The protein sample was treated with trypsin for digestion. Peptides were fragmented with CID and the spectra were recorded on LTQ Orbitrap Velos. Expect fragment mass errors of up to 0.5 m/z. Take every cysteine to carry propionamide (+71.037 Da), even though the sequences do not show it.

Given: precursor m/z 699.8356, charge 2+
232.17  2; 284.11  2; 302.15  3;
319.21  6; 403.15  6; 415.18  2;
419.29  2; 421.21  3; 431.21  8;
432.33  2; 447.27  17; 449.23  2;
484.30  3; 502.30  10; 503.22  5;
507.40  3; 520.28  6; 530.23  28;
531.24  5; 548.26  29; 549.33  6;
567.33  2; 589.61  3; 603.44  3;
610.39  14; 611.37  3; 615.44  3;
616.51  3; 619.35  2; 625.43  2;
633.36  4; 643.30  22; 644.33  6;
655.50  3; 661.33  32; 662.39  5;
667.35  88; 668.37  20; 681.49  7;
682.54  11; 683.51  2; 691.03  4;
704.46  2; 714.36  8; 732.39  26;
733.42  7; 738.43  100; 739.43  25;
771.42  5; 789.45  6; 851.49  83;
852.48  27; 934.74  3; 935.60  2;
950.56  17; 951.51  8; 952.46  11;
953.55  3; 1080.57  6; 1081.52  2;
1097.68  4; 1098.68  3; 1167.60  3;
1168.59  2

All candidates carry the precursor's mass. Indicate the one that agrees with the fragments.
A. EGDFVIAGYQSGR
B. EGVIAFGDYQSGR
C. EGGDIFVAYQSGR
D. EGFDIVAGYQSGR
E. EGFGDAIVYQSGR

A fits best. Matching the b and y ions to the spectrum gives 18 for A, 8 for B, 10 for C, 15 for D and 8 for E.

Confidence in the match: secure
Assignments:
- 232.17: y2
- 319.21: y3
- 447.27: y4
- 610.39: y5
- 667.35: y6
- 738.43: y7
- 851.49: y8
- 950.56: y9
- 1097.68: y10
- 449.23: b4
- 548.26: b5
- 661.33: b6
- 732.39: b7
- 789.45: b8
- 952.46: b9
- 1167.60: b11
- 284.11: b3-H2O
- 431.21: b4-H2O
- 530.23: b5-H2O
- 643.30: b6-H2O
- 714.36: b7-H2O
- 771.42: b8-H2O
- 421.21: a4
- 520.28: a5
- 633.36: a6
- 704.46: a7
- 691.03: precursor-H2O++
- 432.33: b4-H2O iso1
- 611.37: y5 iso1
- 644.33: b6-H2O iso1
- 662.39: b6 iso1
- 668.37: y6 iso1
- 733.42: b7 iso1
- 739.43: y7 iso1
- 852.48: y8 iso1
- 951.51: y9 iso1
- 953.55: b9 iso1
- 1098.68: y10 iso1
- 1168.59: b11 iso1